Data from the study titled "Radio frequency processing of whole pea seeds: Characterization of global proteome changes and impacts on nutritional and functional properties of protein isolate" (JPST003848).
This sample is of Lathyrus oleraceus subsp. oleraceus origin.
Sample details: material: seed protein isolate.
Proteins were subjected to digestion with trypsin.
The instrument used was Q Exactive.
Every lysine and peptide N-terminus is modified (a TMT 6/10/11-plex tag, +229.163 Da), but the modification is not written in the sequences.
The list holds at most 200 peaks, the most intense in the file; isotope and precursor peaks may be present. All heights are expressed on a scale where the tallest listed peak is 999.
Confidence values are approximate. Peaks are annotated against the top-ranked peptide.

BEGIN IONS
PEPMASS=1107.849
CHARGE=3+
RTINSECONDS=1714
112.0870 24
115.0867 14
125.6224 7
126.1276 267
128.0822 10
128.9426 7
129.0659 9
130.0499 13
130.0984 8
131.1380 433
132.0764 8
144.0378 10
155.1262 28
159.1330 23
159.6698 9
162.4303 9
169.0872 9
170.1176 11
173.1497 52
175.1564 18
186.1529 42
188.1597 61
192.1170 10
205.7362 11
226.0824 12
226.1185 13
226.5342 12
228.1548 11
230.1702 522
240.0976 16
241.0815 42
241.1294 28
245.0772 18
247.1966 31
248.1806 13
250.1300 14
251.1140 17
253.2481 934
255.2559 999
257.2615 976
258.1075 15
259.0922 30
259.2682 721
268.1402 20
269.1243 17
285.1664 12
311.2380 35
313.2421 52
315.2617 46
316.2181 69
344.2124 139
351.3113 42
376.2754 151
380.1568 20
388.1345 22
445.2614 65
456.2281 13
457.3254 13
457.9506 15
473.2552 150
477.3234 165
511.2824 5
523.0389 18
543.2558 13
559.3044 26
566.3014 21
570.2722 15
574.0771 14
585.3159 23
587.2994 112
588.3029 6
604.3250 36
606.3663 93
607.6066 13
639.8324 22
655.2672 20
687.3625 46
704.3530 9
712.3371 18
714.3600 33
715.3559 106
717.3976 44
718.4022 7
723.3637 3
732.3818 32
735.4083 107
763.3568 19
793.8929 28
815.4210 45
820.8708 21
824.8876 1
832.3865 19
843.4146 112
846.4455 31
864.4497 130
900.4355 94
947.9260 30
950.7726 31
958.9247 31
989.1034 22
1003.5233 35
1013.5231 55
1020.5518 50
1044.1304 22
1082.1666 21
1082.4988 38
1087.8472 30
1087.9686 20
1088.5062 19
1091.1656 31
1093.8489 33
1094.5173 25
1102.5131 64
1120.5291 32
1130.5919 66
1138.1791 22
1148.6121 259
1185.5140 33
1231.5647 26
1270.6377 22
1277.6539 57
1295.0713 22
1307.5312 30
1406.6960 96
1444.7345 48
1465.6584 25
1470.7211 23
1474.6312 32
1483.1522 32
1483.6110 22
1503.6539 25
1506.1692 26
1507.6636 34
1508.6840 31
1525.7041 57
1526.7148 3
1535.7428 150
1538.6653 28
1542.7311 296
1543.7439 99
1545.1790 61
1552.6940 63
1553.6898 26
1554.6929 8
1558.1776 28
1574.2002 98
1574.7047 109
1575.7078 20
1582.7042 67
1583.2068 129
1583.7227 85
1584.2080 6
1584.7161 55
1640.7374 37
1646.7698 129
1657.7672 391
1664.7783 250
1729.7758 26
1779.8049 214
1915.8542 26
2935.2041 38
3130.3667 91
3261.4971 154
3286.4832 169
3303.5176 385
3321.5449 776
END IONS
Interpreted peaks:
mz,ion
376.2754,y1
477.3234,y2
606.3663,y3
735.4083,y4
864.4497,y5
1020.5518,y6
1148.6121,y7
1277.6539,y8
1406.6960,y9
1535.7428,y10
1664.7783,y11
1779.8049,y12
947.9260,y13²⁺
344.2124,b1
473.2552,b2
587.2994,b3
715.3559,b4
843.4146,b5
900.4355,b6
1013.5231,b7
585.3159,b8²⁺
714.3600,b10²⁺
1542.7311,b11
1657.7672,b12
1915.8542,b14
717.3976,y4-H2O
846.4455,y5-H2O
1003.5233,y6-NH3
1130.5919,y7-H2O
566.3014,y7-NH3²⁺
1646.7698,y11-H2O
1231.5647,y18-NH3²⁺
456.2281,b2-NH3
570.2722,b3-NH3
1525.7041,b11-NH3
763.3568,b11-NH3²⁺
1640.7374,b12-NH3
820.8708,b12-NH3²⁺
316.2181,a1
445.2614,a2
559.3044,a3
687.3625,a4
815.4210,a5
3321.5449,p
388.1345,int(EEE)
543.2558,int(EEQR)
112.0870,R-NH3 immonium
230.1702,whole tag
126.1276,reporter
131.1380,reporter
588.3029,b3+i
718.4022,y4-H2O+i
1526.7148,b11-NH3+i
1543.7439,b11+i
Matches:
* NENQQGLREEDDEEEEQREEETK, probability 99%
Monoisotopic mass: 3320.5282 Da
Stretches of unproven order: none